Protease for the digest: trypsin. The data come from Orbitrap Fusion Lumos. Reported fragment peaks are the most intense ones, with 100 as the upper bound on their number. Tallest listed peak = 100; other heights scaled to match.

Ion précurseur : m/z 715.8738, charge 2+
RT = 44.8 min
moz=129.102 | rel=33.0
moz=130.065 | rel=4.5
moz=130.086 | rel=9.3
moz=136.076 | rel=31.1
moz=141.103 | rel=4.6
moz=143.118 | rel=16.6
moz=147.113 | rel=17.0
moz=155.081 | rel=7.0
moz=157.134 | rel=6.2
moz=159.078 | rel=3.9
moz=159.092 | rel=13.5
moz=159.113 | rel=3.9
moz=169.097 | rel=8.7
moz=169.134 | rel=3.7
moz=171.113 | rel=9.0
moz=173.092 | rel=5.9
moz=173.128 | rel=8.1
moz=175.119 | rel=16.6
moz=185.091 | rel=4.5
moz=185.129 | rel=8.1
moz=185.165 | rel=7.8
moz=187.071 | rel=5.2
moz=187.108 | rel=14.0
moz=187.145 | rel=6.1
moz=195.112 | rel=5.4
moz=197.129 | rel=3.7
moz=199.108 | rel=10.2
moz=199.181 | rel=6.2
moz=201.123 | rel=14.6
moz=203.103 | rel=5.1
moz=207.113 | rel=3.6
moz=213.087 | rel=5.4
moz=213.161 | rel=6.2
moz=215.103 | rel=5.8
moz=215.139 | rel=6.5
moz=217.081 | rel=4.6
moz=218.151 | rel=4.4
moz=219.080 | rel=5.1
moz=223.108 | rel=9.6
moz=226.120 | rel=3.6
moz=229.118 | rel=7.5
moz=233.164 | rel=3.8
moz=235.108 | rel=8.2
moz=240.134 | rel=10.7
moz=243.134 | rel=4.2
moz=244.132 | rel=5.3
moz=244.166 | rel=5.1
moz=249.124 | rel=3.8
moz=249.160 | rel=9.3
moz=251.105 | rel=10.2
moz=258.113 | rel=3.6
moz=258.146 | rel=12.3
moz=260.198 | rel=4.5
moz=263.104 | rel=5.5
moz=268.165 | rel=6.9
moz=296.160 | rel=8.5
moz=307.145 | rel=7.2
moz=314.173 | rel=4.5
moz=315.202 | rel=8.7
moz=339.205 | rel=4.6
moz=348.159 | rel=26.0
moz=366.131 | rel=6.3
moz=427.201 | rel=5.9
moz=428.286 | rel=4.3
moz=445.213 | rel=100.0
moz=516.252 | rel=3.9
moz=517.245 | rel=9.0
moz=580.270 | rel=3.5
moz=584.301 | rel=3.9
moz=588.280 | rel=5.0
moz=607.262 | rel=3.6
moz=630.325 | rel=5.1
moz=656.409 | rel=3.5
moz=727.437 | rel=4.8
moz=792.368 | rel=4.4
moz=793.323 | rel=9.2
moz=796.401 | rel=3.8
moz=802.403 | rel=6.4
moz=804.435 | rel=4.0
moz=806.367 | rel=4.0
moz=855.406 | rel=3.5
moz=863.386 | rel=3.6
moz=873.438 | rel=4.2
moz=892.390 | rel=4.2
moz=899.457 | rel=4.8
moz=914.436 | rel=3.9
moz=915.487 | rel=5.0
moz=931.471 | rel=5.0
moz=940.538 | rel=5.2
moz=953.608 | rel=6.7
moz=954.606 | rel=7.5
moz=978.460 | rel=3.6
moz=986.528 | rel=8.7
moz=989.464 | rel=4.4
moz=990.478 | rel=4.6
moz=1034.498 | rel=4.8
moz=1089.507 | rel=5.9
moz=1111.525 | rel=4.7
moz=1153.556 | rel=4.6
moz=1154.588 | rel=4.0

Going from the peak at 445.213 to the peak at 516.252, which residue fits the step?
The observed gap, 71.039, agrees with the residue mass of alanine (A), 71.037.

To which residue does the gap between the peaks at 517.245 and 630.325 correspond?
The residue mass of leucine or isoleucine (L/I) is 113.084, which matches the gap of 113.080.

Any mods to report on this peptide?
No, none.

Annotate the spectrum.
251.105 → y2+
296.160 → int PPT
348.159 → y3+
427.201 → y4-H2O+
445.213 → y4+
516.252 → y5+
517.245 → b4+
630.325 → b5+
802.403 → b7+
915.487 → b8+
986.528 → b9+

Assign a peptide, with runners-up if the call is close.
- MQKEITALAPPTM, 99%